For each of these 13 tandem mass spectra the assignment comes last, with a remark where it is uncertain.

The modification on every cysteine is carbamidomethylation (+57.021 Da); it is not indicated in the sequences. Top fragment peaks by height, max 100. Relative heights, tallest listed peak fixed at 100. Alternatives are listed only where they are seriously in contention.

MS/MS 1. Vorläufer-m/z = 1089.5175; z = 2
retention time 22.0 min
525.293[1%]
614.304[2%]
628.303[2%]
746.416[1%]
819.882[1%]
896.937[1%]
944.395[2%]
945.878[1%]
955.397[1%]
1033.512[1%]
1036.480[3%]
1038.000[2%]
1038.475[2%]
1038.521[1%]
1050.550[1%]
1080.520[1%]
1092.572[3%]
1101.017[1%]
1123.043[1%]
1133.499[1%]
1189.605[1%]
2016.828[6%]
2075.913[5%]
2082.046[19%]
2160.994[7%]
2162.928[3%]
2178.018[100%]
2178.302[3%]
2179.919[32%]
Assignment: GESPVASPFQNYSSIHSQSR, 60%
Marked peaks:
614.304 → y5
628.303 → b7
1080.520 → p-H2O^2
2178.018 → p

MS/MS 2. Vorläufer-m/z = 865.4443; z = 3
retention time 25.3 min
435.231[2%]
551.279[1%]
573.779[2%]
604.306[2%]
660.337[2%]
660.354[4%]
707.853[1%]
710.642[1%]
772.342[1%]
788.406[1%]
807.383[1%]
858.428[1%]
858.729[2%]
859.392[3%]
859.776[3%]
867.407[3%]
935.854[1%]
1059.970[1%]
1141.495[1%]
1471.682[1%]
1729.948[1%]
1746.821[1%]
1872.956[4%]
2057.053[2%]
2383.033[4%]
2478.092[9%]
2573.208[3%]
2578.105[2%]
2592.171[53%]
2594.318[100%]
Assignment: ATSRPINLGPSSPNTEIHWTPYR, 60%
Marked peaks:
435.231 → y3
551.279 → y8^2
859.776 → p-NH3^3
1872.956 → b18
2594.318 → p

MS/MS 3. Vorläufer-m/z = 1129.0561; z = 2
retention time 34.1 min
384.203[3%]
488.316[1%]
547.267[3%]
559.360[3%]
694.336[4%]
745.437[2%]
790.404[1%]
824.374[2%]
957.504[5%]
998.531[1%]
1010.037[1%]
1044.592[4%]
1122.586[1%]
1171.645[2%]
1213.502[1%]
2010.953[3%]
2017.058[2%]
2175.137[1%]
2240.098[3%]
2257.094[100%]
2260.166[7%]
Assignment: VFHYFESSSEPTTWASIIR, 90%
Bonds covered: 8 of 18 | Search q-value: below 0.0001 | Protein: Focal adhesion kinase 1 (Ptk2, P34152)
Marked peaks:
384.203 → b3
488.316 → y4
547.267 → b4
559.360 → y5
694.336 → b5
745.437 → y6
1044.592 → y9
1213.502 → b10
2010.953 → y17
2257.094 → p

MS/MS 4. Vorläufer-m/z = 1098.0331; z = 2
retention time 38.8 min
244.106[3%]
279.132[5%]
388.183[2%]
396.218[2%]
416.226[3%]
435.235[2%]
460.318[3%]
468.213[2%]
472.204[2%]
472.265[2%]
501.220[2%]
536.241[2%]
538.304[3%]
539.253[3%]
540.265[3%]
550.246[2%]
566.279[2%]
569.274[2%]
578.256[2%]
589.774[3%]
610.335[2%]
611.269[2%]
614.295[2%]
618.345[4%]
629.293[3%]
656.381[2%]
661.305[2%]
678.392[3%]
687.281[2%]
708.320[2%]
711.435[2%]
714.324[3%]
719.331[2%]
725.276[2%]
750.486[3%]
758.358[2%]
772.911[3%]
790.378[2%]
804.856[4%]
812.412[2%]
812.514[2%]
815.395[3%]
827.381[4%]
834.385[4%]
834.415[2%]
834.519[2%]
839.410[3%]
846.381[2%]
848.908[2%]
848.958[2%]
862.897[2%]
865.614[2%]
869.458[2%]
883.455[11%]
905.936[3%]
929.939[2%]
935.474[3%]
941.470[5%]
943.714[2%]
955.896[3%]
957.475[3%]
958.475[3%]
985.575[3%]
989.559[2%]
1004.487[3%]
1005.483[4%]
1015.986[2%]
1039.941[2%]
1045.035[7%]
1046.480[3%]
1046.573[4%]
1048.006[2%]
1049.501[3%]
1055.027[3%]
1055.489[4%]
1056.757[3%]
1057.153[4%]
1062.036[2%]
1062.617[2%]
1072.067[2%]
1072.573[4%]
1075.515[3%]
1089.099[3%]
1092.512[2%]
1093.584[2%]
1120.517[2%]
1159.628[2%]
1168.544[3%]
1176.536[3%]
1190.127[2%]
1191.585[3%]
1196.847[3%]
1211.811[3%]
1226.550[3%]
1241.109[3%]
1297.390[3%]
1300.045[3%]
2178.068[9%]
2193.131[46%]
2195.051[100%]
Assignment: GWAGEFSLGVAAQSEAAFSPGR, 90%
Bonds covered: 6 of 21 | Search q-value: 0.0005 | Protein: 182 kDa tankyrase-1-binding protein (Tnks1bp1, P58871)
Marked peaks:
244.106 → b2
416.226 → y4
834.415 → y8
839.410 → y17-NH3^2
1004.487 → b10
1005.483 → b10 iso1
1049.501 → y10
1075.515 → b11
1120.517 → y11
1191.585 → y12
2195.051 → p

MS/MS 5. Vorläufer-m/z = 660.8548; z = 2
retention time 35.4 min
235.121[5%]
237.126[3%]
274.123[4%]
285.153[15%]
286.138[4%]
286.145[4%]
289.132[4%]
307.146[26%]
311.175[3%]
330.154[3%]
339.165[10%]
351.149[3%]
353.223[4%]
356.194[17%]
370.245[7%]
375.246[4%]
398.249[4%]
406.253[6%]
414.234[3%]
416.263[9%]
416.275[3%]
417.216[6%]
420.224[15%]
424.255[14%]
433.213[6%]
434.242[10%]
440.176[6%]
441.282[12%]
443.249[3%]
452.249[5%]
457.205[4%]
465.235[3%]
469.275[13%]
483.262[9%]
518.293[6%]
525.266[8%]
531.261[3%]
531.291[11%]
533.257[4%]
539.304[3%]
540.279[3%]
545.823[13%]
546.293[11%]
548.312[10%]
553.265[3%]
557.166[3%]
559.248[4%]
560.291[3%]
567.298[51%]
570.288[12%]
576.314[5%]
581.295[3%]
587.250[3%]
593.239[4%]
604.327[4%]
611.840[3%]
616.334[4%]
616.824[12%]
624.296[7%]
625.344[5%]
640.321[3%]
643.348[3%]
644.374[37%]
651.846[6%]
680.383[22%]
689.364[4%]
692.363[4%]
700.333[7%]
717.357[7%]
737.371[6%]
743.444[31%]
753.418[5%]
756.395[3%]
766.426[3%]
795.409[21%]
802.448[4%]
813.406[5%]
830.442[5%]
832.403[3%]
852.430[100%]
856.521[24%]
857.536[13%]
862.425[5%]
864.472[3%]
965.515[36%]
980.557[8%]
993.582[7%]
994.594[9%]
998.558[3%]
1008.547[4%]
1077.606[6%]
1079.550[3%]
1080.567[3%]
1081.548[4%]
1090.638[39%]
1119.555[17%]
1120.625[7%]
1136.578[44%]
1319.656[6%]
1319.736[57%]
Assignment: ALGNLGDIFICK, 99%
Bonds covered: 10 of 11 | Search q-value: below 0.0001 | Protein: Tetratricopeptide repeat protein 28 (Ttc28, Q80XJ3)
Marked peaks:
274.123 → internal IC
286.138 → internal LGD
289.132 → y2-H2O
307.146 → y2
339.165 → b4-NH3
356.194 → b4
420.224 → y3
441.282 → a5
452.249 → b5-NH3
469.275 → b5
483.262 → y8^2
540.279 → y9^2
567.298 → y4
616.334 → y11-H2O^2
616.824 → y11-NH3^2
624.296 → b7-NH3
625.344 → y11^2
651.846 → p-H2O^2
680.383 → y5
795.409 → y6
852.430 → y7
965.515 → y8
1079.550 → y9
1119.555 → y10-NH3
1136.578 → y10

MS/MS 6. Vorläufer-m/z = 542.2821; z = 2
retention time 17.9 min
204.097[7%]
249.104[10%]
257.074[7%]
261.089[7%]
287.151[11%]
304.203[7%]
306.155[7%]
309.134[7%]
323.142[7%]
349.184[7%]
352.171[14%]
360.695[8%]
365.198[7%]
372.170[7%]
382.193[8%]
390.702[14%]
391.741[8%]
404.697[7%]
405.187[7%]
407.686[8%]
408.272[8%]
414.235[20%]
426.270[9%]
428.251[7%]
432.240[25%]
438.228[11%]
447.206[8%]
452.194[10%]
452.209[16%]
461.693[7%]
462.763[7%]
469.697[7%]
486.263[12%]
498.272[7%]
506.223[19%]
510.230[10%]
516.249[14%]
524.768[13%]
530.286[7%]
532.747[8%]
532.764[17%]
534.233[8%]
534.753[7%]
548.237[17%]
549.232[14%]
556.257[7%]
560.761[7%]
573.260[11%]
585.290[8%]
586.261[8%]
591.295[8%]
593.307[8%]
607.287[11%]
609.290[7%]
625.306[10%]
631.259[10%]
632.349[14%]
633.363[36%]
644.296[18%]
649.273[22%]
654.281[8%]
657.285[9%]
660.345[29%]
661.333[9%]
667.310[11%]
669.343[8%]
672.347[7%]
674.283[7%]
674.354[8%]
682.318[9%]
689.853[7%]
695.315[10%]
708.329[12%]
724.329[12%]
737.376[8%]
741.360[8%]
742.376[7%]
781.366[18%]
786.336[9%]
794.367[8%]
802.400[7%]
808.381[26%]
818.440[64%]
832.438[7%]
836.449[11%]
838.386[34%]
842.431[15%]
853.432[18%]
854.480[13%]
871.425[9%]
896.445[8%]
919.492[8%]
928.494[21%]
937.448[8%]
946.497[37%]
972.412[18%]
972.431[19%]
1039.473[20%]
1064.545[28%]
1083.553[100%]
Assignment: HQWSLEGVK, 99%
Bonds covered: 7 of 8 | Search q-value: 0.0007 | Protein: Pro-interleukin-16 (Il16, O54824)
Marked peaks:
414.235 → y4-H2O
432.240 → y4
452.209 → b3
632.349 → y6
781.366 → b6
818.440 → y7
838.386 → b7
928.494 → y8-H2O
937.448 → b8
946.497 → y8
1083.553 → p

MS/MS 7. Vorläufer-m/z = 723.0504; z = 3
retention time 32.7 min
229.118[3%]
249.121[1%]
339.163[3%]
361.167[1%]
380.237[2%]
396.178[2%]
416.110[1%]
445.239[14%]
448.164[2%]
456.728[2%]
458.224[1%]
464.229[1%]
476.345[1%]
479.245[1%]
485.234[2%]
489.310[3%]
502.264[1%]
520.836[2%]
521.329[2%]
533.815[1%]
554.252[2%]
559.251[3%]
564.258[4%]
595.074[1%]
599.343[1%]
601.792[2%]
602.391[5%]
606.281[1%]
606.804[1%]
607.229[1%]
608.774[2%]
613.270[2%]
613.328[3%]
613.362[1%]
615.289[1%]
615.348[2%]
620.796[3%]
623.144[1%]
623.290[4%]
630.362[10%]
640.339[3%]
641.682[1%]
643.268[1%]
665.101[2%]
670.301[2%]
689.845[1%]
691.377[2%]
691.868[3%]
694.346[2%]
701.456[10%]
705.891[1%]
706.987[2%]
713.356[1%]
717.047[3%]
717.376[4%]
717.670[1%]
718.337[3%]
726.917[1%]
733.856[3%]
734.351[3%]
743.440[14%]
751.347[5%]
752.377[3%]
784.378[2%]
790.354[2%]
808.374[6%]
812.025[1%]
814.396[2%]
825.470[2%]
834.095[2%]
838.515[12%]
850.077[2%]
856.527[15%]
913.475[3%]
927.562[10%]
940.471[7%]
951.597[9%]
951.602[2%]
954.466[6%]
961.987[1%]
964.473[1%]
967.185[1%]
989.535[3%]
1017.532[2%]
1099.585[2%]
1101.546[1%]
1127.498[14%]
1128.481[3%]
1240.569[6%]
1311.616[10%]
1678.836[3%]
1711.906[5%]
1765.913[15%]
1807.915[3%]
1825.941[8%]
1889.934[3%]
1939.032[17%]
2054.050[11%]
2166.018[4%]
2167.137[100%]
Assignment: LDLNDSKWEDIHVITGALK, 99%
Bonds covered: 12 of 18 | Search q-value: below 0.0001 | Protein: Rho GTPase-activating protein 12 (Arhgap12, Q8C0D4)
Marked peaks:
229.118 → b2
489.310 → y5
533.815 → y10^2
554.252 → b5-NH3
559.251 → internal KWED
602.391 → y6
608.774 → b10^2
691.377 → y12^2
701.456 → y7
717.047 → p-H2O^3
717.376 → p-NH3^3
733.856 → b12^2
734.351 → b12^2 iso1
838.515 → y8
913.475 → y16^2
951.597 → y9
954.466 → b17^2
1311.616 → b11-H2O
1678.836 → b14
1711.906 → y15
1807.915 → y16-H2O
1825.941 → y16
1889.934 → b17-H2O
1939.032 → y17
2054.050 → y18
2167.137 → p

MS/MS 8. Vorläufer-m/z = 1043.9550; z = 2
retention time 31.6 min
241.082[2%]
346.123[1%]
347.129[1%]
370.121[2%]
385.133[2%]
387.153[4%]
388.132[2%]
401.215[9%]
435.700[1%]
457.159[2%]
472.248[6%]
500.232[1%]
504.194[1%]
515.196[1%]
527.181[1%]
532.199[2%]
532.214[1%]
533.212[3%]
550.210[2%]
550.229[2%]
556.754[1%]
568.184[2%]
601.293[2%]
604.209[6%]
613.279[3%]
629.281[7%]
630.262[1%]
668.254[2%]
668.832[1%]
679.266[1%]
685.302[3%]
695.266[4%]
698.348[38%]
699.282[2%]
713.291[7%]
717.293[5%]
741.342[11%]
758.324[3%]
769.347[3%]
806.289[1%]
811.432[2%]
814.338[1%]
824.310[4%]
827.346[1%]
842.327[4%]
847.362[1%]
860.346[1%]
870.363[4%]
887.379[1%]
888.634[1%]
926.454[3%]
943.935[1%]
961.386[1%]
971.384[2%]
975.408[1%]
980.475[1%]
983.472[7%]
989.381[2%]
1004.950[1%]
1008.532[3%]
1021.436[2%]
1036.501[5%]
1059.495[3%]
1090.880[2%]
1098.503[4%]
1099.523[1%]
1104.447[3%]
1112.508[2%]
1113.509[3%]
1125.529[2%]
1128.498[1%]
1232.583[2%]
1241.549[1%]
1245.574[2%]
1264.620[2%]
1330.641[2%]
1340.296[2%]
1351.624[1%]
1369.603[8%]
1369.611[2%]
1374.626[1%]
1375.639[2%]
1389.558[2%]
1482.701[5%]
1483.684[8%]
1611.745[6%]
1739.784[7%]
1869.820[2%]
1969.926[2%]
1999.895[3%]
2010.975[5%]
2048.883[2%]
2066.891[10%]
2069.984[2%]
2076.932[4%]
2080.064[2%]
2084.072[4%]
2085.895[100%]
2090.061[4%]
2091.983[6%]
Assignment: EDGTFYEFGDDIPEAPER, 98%
Bonds covered: 10 of 17 | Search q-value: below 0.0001 | Protein: Asparagine--tRNA ligase, cytoplasmic (Nars1, Q8BP47)
Marked peaks:
385.133 → b4-H2O
401.215 → y3
472.248 → y4
532.199 → b5-H2O
550.210 → b5
601.293 → y5
695.266 → b6-H2O
698.348 → y6
713.291 → b6
769.347 → y13^2
811.432 → y7
824.310 → b7-H2O
842.327 → b7
926.454 → y8
971.384 → b8-H2O
989.381 → b8
1098.503 → y10
1245.574 → y11
1374.626 → y12
1375.639 → y12 iso1
1389.558 → b12

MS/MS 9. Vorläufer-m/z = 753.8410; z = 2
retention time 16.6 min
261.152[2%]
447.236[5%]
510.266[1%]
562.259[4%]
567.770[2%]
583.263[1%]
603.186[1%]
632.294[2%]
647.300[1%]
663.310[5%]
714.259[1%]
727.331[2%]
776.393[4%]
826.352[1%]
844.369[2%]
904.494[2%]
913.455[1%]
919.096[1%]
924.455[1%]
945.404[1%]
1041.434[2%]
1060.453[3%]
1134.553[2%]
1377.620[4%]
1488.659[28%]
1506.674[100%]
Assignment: ENEDDKLTDWNK, 99%
Bonds covered: 10 of 11 | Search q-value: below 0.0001 | Protein: RNA binding motif protein 6 (Rbm6, S4R1W5)
Marked peaks:
261.152 → y2
447.236 → y3
510.266 → y8^2
562.259 → y4
567.770 → y9^2
603.186 → b5
632.294 → y10^2
663.310 → y5
714.259 → b6-NH3
776.393 → y6
826.352 → b7-H2O
844.369 → b7
904.494 → y7
945.404 → b8
1060.453 → b9
1134.553 → y9
1377.620 → y11
1506.674 → p

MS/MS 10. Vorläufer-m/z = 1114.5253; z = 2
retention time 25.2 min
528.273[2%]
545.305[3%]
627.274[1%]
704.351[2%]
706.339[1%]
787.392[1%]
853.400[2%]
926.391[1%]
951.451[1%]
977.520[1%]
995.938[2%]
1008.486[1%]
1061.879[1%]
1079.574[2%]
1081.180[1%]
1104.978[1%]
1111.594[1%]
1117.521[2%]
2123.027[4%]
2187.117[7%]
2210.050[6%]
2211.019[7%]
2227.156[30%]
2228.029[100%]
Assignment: EYYQALLQEQEEHYQTR, 60%
Marked peaks:
704.351 → y5
787.392 → y12^2
2228.029 → p

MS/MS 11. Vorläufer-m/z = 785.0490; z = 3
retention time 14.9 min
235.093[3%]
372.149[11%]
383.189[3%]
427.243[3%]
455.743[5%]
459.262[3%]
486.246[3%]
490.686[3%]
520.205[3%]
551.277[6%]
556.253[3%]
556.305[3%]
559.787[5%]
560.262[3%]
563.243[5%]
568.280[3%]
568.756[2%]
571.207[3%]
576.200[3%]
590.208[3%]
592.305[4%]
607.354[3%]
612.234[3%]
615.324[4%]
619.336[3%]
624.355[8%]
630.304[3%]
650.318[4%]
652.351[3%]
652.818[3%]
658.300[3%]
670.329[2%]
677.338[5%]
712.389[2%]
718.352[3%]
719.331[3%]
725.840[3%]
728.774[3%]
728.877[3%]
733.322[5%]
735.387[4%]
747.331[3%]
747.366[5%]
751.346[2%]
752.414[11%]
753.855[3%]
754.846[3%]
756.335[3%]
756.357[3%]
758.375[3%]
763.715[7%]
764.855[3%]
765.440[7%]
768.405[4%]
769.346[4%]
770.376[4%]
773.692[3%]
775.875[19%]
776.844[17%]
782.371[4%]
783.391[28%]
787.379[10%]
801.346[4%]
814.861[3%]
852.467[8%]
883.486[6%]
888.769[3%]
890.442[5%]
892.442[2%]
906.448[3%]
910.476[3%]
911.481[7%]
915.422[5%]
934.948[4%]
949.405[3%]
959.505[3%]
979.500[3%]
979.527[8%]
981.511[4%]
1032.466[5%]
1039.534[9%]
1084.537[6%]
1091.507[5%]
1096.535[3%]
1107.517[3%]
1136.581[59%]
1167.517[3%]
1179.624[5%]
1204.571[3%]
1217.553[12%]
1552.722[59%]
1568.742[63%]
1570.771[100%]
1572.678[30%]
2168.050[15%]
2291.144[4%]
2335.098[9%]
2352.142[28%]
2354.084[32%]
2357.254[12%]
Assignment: NAGEIGEM[Oxidation]KDGVPEGTQLQAHR, 99%
Bonds covered: 11 of 21 | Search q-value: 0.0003
Marked peaks:
372.149 → b4
427.243 → y7^2
455.743 → y8^2
559.787 → y10-H2O^2
624.355 → y5
735.387 → y6-NH3
752.414 → y6
763.715 → p-CH4SO^3
768.405 → y14^2
801.346 → b16^2
906.448 → y16^2
910.476 → y8
934.948 → y17^2
1039.534 → y9
1084.537 → y20^2
1136.581 → y10
1217.553 → b12
2168.050 → y20

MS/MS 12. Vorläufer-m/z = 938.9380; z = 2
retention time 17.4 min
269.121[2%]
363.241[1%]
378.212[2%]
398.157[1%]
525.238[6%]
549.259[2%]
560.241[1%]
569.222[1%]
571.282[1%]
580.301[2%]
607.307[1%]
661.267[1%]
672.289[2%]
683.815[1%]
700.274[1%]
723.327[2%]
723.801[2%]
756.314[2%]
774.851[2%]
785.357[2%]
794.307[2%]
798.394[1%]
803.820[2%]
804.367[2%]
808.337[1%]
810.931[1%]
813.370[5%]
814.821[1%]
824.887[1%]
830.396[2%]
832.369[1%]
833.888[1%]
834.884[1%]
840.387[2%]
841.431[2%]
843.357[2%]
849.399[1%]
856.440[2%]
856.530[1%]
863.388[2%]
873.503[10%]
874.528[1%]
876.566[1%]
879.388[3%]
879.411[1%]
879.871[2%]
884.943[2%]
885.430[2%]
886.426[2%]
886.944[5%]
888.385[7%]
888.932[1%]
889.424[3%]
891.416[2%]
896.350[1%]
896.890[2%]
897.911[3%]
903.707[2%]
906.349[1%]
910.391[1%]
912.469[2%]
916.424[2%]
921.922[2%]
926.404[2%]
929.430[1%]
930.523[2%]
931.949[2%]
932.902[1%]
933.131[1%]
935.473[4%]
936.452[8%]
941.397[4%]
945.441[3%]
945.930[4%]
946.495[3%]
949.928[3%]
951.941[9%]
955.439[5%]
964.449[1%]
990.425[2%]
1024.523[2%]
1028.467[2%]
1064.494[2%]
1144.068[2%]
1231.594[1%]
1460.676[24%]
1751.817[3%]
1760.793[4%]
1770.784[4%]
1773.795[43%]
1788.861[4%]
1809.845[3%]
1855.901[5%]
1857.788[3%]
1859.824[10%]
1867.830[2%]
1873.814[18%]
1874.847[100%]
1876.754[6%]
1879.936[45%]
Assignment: VDTTPGNQQPGSDEYLR, 90%
Bonds covered: 5 of 16 | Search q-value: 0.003
Marked peaks:
571.282 → b6
580.301 → y4
813.370 → b8
936.452 → y8
1064.494 → y9
1460.676 → y13
1760.793 → y16-NH3

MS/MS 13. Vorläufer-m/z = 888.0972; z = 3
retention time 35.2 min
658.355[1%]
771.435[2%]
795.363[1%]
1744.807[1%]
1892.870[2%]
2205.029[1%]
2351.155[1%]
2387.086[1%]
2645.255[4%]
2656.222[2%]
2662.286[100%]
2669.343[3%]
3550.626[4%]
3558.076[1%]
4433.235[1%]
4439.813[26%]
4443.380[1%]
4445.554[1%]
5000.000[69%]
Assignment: [Gln->pyro-Glu]-QSLPVHFNIQQDCGHFLAEVPSR, 60%
Marked peaks:
658.355 → y6
771.435 → y7
795.363 → b14-H2O^2
1744.807 → b15
2205.029 → b19
2351.155 → y20
2662.286 → p

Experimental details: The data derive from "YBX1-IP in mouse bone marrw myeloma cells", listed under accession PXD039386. The sample under study is from Mus musculus. Proteins interacting with YBX1 were immunoprecipitated from total lysate of mouse bone marrow myeloma cells using a YBX1 antibody and identified by mass spectrometry. Cell lysis, YBX1 immunoprecipitation, SDS-PAGE, in-gel reduction (DTT), alkylation (iodoacetamide) and trypsin digestion, peptide extraction with acetonitrile/formic acid; LC-MS/MS on Q Exactive HF. Experimental condition: material: bone marrow myeloma cells; treatment: immunoprecipitation with anti-YBX1 antibody; extract: YBX1 immunoprecipitate, in-gel trypsin digest. The proteins had been digested by trypsin. The instrument was Q Exactive HF, and the fragmentation method was CID.